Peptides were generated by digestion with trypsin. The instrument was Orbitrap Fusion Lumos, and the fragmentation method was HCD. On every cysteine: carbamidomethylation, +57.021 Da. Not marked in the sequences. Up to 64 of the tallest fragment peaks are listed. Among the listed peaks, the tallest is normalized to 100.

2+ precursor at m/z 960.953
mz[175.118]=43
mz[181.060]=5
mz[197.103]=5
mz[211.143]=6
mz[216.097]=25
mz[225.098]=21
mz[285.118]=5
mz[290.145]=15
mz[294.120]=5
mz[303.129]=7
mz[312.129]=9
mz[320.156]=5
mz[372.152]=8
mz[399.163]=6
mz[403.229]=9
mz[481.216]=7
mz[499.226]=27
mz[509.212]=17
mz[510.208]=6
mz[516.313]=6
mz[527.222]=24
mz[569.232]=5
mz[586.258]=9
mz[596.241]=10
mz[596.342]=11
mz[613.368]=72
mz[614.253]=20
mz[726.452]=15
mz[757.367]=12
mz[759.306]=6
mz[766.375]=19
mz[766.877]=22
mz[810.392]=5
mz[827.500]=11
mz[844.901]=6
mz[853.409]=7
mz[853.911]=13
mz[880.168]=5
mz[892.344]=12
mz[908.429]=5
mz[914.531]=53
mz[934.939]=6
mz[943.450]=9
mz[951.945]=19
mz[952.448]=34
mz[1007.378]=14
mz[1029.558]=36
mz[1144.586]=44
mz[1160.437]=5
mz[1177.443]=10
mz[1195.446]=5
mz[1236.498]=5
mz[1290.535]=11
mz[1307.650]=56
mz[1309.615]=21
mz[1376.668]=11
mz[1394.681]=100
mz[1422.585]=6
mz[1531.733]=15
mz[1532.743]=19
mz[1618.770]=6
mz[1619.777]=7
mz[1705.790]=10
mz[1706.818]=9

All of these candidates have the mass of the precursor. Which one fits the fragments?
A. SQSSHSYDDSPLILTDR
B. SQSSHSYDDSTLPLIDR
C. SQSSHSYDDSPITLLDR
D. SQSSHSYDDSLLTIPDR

Answer: B, SQSSHSYDDSTLPLIDR.

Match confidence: high
Fragment ions:
1394.681 y12
613.368 y5
1307.650 y11
914.531 y8
1144.586 y10
175.118 y1
1029.558 y9
952.448 prec-H2O++ isotope
499.226 a5
216.097 b2
527.222 b5
766.877 y13++ isotope
225.098 int. SH
614.253 b6
766.375 y13++
1532.743 y13 isotope
951.945 prec-H2O++
509.212 b5-H2O
290.145 y2
726.452 y6
1531.733 y13
1007.378 b9
853.911 y15++ isotope
757.367 y13-H2O++
892.344 b8
596.342 y5-NH3
1290.535 b12-H2O
1376.668 y12-H2O
827.500 y7
1177.443 b11-H2O
596.241 b6-H2O
1705.790 y15
312.129 int. SSH
586.258 a6
403.229 y3
372.152 b4-H2O
1619.777 y14 isotope
853.409 y15++
303.129 b3
1618.770 y14
211.143 int. LP
399.163 int. SSHS
759.306 b7-H2O
516.313 y4
1195.446 b11
294.120 int. SSH-H2O
285.118 b3-H2O
908.429 y16-H2O++
197.103 int. SH-CO